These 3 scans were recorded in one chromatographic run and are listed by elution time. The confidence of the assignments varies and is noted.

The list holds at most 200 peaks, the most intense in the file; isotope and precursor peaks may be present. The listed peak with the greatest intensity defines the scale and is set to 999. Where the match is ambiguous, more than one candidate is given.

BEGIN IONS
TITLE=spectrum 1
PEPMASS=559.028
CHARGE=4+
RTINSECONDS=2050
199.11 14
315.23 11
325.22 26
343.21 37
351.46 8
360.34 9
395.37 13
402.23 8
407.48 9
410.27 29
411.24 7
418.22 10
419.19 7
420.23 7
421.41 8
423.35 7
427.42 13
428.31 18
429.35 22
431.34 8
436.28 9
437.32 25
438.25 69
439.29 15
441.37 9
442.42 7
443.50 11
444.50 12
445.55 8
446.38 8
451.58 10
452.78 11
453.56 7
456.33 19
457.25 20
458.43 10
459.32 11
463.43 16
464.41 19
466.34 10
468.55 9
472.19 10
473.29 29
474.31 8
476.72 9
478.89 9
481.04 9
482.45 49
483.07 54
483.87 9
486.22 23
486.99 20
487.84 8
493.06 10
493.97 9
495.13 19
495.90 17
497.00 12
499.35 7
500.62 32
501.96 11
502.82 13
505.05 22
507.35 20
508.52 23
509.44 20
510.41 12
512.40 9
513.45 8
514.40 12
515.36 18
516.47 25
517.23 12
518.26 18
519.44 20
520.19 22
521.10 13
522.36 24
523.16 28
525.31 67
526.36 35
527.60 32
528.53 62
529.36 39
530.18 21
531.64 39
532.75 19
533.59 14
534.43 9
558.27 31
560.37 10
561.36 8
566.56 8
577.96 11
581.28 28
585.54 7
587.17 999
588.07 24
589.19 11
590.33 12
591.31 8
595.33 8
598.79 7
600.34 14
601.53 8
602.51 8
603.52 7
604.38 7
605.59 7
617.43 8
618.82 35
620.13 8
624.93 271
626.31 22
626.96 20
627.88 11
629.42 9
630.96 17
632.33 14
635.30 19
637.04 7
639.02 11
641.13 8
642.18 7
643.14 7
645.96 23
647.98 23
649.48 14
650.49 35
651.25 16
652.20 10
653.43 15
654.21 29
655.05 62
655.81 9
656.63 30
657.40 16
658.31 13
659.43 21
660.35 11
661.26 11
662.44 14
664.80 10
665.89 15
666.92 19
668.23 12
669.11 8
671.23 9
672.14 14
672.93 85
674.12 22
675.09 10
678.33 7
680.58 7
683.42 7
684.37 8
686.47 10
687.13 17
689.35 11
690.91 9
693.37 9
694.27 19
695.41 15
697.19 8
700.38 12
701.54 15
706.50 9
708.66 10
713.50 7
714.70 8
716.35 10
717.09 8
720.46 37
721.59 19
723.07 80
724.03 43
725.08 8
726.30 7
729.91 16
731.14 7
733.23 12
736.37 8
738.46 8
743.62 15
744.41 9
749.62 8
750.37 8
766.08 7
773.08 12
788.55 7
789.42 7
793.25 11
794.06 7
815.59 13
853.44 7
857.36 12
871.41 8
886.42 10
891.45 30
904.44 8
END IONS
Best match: M[+15.9949]ESNHKSGDGLSGTQKEAALR selected as M+1
P(correct): 75%
Other possibilities: none in contention
Peak identities: 672.93 is y13++, 587.17 is b11++ or y11++

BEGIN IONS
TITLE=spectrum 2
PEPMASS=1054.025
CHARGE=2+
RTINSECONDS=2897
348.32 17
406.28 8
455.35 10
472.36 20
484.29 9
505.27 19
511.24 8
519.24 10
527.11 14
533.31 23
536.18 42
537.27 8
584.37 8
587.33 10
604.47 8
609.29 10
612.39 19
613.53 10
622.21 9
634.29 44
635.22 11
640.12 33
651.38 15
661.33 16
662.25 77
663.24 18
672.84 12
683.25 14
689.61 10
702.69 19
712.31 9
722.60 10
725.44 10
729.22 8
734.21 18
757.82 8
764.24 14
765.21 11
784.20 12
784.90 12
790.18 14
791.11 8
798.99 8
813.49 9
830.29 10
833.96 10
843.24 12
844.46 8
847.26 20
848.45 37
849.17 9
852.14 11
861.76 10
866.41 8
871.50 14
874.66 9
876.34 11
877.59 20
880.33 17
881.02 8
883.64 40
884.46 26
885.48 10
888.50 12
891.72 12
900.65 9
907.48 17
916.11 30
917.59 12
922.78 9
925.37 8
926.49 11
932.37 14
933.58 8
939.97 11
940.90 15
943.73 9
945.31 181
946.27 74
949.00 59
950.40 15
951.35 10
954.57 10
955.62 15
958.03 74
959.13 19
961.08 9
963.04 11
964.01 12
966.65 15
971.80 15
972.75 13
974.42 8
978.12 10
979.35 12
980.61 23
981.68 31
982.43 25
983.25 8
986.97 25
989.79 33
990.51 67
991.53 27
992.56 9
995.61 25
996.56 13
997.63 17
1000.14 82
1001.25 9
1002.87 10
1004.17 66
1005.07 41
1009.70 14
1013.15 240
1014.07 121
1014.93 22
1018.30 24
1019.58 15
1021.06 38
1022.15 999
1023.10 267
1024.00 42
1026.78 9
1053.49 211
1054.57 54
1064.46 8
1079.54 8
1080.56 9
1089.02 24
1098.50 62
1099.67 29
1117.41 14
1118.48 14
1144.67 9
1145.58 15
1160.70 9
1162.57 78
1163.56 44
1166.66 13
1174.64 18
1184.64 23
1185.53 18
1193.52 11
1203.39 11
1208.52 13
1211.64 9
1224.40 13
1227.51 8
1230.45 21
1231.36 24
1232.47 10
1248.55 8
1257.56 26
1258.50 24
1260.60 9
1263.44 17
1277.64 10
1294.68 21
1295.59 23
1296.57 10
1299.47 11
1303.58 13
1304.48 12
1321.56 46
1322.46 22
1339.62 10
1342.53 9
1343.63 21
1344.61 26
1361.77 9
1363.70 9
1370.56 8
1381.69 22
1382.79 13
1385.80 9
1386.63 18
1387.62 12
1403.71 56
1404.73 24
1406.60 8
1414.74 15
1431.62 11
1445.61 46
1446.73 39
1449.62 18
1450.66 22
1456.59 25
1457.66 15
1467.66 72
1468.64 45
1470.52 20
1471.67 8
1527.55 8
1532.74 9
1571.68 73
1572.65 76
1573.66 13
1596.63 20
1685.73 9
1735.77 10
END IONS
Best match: LYAYEPADTALLLDNM[+15.9949]KK with a sodium ion in place of a proton (+21.982 Da); the site is not settled
P(correct): 90%
Other possibilities: none in contention
Protein match: Anterior gradient protein 2 homolog (AGR2, O95994)
Peak identities: 536.18 is y4, 990.51 is y8, 1162.57 is y10, 1467.66 is y13, 640.12 is b5, 945.31 is b8, 1230.45 is b11, 1343.63 is b12, 1456.59 is b13, 1571.68 is b14, 634.29 is y5-NH3, 1450.66 is y13-NH3, 537.27 is y4 isotope, 635.22 is y5-NH3 isotope, 946.27 is b8 isotope, 991.53 is y8 isotope, 1163.56 is y10 isotope, 1457.66 is b13 isotope, 1468.64 is y13 isotope, 1572.65 is b14 isotope

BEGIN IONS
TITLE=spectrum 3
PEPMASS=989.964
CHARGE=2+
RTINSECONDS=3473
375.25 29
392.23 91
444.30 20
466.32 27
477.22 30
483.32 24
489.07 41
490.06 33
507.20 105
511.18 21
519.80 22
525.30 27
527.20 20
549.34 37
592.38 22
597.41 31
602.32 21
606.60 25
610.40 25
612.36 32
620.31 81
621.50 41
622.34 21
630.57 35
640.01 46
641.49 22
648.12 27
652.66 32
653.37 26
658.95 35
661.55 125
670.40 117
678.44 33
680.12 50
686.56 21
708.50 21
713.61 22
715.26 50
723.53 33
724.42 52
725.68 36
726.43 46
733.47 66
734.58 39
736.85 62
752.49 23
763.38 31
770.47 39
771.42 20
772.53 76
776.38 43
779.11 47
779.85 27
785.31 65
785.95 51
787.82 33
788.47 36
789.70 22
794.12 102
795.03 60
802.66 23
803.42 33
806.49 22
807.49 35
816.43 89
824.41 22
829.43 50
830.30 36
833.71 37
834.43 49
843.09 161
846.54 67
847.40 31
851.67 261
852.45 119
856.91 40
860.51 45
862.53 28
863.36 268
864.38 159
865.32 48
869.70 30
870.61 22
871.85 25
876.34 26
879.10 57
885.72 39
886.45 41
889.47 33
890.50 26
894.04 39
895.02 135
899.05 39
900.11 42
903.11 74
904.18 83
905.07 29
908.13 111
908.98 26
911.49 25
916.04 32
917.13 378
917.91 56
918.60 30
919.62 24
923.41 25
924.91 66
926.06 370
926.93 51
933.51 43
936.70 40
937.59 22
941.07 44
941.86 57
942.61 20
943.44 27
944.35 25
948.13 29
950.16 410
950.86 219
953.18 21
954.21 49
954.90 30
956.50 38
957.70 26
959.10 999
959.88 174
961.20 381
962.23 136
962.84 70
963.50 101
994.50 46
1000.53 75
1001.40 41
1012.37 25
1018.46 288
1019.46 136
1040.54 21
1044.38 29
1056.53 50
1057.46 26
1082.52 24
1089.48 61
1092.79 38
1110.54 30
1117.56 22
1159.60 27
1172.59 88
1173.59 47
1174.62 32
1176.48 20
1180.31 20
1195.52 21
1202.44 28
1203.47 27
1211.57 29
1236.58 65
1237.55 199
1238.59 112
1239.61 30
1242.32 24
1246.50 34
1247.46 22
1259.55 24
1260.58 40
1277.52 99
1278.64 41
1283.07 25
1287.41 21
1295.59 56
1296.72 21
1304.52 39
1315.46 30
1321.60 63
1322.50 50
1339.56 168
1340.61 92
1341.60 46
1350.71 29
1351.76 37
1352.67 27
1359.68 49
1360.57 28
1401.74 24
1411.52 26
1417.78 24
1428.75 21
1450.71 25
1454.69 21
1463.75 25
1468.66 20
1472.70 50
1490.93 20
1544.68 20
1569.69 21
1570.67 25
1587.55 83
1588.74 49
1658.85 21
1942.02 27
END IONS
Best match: LYAYEPADTALLLDNMK + a calcium ion in place of two protons (+37.947 Da) (site open)
P(correct): 90%
Other possibilities: none in contention
Protein match: Anterior gradient protein 2 homolog (AGR2, O95994)
Peak identities: 392.23 is y3, 507.20 is y4, 620.31 is y5, 846.54 is y7, 917.13 is y8, 1018.46 is y9, 1339.56 is y12, 670.40 is y12++, 1468.66 is y13, 816.43 is y14++, 851.67 is y15++, 511.18 is b4, 961.20 is b8, 1246.50 is b11, 1359.68 is b12, 1472.70 is b13, 1587.55 is b14, 843.09 is y15-H2O++, 1044.38 is b9-H2O, 1454.69 is b13-H2O, 1569.69 is b14-H2O, 621.50 is y5 isotope, 847.40 is y7 isotope, 962.23 is b8 isotope, 1019.46 is y9 isotope, 1247.46 is b11 isotope, 1340.61 is y12 isotope, 1360.57 is b12 isotope, 1588.74 is b14 isotope

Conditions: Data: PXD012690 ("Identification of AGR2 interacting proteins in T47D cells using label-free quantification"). Sample species: Homo sapiens. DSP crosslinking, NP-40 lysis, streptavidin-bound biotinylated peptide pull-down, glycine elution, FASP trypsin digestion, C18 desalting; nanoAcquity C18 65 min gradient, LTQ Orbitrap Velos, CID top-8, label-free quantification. Sample conditions: strain: T47D; material: cell lysate pull-down eluate; medium: DMEM high glucose with 10% fetal bovine serum. Proteins were proteolysed with trypsin. How were the spectra acquired? On LTQ Orbitrap Velos, using CID. Fragment masses are of low resolution, good to about 0.5 m/z.